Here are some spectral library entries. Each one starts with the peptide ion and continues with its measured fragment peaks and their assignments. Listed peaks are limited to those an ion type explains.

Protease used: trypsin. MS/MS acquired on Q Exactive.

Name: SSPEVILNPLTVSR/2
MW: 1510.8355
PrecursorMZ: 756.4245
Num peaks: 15
175.12 159 y1
308.16 232 internal PEV-H2O
326.17 999 internal PEV
401.17 122 b4
411.26 184 internal PLTV
439.26 545 internal PEVI
482.22 105 b5-H2O
500.23 99 b5
552.34 102 internal PEVIL
672.40 792 y6
786.45 696 y7
899.53 773 y8
1012.61 651 y9
1111.68 311 y10
1240.73 96 y11
Estimated confidence: secure, 99%

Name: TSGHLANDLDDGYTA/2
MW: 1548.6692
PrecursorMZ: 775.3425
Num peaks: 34
136.08 999 imm Y
173.09 155 y2-H2O
191.10 588 y2
192.10 62 y2 13C
195.09 55 internal GH
201.12 72 internal DL-CO
229.12 60 internal DL
230.08 50 internal ND
231.06 59 internal DD
237.12 64 internal YT-CO
251.15 56 internal HL
265.12 128 internal YT
282.12 46 internal SGH
288.08 78 internal DDG
322.14 64 internal GYT
336.16 73 y3-H2O
355.17 155 a4
383.17 252 b4
393.18 49 y4-H2O
398.68 58 b8^2+
468.26 101 a5
478.24 47 b5-H2O
496.25 239 b5
549.28 50 b6-H2O
567.29 149 b6
681.33 67 b7
778.34 46 b8-H2O
779.34 63 b8-NH3
796.36 264 b8
909.44 87 b9
1024.47 67 b10
1178.51 53 b12-H2O
1179.50 52 b12-NH3
1196.52 194 b12
Estimated confidence: secure, 99%

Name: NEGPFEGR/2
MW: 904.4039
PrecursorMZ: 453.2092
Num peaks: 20
120.08 227 imm F
127.09 122 internal GP-CO
155.08 151 internal GP
158.09 108 y1-NH3
175.12 275 y1
216.10 446 a2
217.13 155 internal PF-CO
226.08 294 b2-H2O
227.07 176 b2-NH3
232.14 640 y2
244.09 350 b2
245.13 82 internal PF
284.09 68 b3-NH3
343.17 85 y3-H2O
361.18 263 y3
431.19 72 internal EGPF
508.25 327 y4
605.30 614 y5
645.30 91 y6-NH3
662.33 999 y6
Estimated confidence: secure, 99%

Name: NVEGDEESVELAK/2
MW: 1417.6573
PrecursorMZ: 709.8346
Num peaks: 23
129.10 240 y1-H2O
147.11 86 y1
157.13 83 internal LA-CO
169.10 307 internal SV-H2O
185.13 149 internal LA
186.12 999 a2
187.11 71 internal SV
197.09 67 b2-NH3
201.12 49 y2-NH3
214.12 246 b2
218.15 103 y2
229.12 64 internal VE
245.08 59 internal DE
259.09 63 internal EE
331.23 93 y3
343.16 73 b3
442.26 53 y4-H2O
460.28 135 y4
559.35 55 y5
646.38 91 y6
775.42 58 y7
1076.52 102 y10
1205.55 98 y11
Estimated confidence: secure, 99%